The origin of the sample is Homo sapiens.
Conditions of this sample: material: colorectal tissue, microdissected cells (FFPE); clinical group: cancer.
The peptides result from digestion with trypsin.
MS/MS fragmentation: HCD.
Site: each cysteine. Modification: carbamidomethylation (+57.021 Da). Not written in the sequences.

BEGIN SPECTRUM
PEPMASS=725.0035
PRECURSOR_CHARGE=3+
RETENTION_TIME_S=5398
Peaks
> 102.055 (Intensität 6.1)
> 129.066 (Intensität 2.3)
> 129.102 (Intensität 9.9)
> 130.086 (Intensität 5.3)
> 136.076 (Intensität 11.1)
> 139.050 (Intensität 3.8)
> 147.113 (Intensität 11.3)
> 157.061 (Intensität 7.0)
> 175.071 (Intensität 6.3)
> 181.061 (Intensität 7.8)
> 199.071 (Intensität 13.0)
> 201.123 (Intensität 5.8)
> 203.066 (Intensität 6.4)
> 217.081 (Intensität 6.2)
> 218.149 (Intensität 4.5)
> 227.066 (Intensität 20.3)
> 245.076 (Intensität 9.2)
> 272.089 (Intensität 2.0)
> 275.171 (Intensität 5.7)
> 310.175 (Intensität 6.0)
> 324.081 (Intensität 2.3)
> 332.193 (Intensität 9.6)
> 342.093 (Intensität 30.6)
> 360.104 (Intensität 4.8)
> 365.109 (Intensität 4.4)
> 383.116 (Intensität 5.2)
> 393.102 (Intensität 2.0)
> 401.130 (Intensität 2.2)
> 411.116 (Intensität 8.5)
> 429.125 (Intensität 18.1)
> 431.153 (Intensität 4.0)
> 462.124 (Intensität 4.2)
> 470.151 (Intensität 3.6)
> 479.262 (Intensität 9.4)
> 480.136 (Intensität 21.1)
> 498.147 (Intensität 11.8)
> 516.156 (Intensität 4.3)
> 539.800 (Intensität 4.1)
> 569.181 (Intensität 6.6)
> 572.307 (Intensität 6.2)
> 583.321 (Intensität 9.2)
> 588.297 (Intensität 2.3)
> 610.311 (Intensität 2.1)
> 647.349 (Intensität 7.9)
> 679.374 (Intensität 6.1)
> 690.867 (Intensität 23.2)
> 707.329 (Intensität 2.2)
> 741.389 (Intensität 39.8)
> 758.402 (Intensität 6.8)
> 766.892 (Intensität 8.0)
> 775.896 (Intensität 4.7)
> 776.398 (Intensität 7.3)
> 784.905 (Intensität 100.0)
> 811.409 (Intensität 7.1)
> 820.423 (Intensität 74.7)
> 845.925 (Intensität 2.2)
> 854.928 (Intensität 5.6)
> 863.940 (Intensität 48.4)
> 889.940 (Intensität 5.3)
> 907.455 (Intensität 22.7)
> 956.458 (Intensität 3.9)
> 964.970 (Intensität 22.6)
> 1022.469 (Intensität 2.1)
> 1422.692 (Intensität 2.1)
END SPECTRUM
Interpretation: EDDSSASTSQSTRAASIFGGAK
Probability: 99%
Not ruled out: nothing close
Modifications: none; Theoretical neutral mass: 2171.9931 Da; Precursor mass error: -2.0 ppm; Explained intensity: 77%; Bonds covered: 16 of 21; Source protein: Eukaryotic translation initiation factor 4B (EIF4B, P23588); Protein positions: 344-365; Organism: Homo sapiens; Neutral mass: 2171.989 Da; Order taken from the database: E1-D2, T12-A15, S16-I17
Matched peaks:
ion	m/z
a1	102.055
internal GA	129.066
y1-H2O	129.102
y1-NH3	130.086
y1	147.113
internal SS-H2O	157.061
internal SS	175.071
y2-NH3	201.123
internal DS	203.066
a2	217.081
y2	218.149
b2-H2O	227.066
b2	245.076
y3	275.171
y4	332.193
b3-H2O	342.093
b3	360.104
b4-H2O	429.125
y5	479.262
b5-H2O	516.156
y11++	539.800
y12++	583.321
y13++	647.349
y7	679.374
y14++	690.867
y15++	741.389
y16-H2O++	775.896
y16-NH3++	776.398
y16++	784.905
y17++	820.423
y18-H2O++	854.928
y18++	863.940
y19++	907.455
y20-NH3++	956.458
y20++	964.970